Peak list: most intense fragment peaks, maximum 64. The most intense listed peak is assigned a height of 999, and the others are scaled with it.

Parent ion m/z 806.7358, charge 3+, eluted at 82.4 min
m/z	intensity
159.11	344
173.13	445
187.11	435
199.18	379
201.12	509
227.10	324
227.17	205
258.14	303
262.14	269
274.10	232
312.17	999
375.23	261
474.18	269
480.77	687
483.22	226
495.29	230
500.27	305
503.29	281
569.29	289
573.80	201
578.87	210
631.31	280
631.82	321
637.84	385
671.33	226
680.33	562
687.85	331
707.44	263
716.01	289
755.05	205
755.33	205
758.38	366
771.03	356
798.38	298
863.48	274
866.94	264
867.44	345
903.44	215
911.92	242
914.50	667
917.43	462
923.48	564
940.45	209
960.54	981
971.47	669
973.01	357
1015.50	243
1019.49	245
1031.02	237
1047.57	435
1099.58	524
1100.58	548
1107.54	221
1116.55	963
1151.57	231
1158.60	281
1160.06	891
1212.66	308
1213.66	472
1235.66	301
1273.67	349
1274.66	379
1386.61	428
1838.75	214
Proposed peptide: VSGDDVIEKDSPESPFEVIIDK (prob. 99%)
Molecular formula: C106H168N24O40 | Precursor error: +0.2 ppm | From protein: Reticulon-3 (RTN3, O95197) | Observed mass: 2417.186 Da
Matched peaks: 262.14 (y2), 375.23 (y3), 863.48 (y7), 960.54 (y8), 480.77 (y8^2), 1047.57 (y9), 1273.67 (y11), 866.94 (y15^2), 923.48 (y16^2), 973.01 (y17^2), 1116.55 (y20^2), 1160.06 (y21^2), 187.11 (b2), 474.18 (b5), 1158.60 (y10-H2O), 1107.54 (y20-H2O^2), 159.11 (a2), 867.44 (y15^2 13C)

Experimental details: In terms of species, the sample is from Homo sapiens. Digestion was done with trypsin. Which instrument and fragmentation? Orbitrap Fusion Lumos and HCD.